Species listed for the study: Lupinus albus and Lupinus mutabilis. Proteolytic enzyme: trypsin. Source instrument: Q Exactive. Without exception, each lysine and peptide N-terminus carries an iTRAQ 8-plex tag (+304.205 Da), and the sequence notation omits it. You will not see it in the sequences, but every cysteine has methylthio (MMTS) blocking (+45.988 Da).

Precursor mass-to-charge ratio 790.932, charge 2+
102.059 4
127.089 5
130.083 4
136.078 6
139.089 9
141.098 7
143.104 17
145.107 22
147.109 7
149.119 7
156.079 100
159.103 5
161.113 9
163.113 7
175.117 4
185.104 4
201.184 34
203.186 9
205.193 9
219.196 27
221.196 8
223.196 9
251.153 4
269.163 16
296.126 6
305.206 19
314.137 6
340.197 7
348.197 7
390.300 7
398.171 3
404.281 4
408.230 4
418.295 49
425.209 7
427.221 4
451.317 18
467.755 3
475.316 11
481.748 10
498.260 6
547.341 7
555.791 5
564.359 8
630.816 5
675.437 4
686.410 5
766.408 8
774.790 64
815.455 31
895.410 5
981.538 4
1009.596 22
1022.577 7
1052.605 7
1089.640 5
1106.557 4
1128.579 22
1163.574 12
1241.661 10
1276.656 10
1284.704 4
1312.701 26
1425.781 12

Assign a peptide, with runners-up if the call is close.
IGPNEPSELAIH
How sure: very strong, 99%

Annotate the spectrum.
{"156.079": "y1", "269.163": "y2", "340.197": "y3", "390.300": "a1", "418.295": "b1", "475.316": "b2", "686.410": "b4", "766.408": "y7", "815.455": "b5", "981.538": "b7-H2O", "1106.557": "y10", "1128.579": "b8", "1163.574": "y11", "1241.661": "b9", "1284.704": "a10", "1312.701": "b10", "1425.781": "b11"}

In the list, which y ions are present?
y1, y2, y3, y7, y10 and y11.

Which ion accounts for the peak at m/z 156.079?
mz=156.079; ion=y1; description=the last residue (H), charge 1+

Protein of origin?
Fructose-bisphosphate aldolase (Lalb_Chr25g0288631, A0A6A4NFF1, Lupinus albus), residues 153 to 164; it is shared, with other genes numbering 7.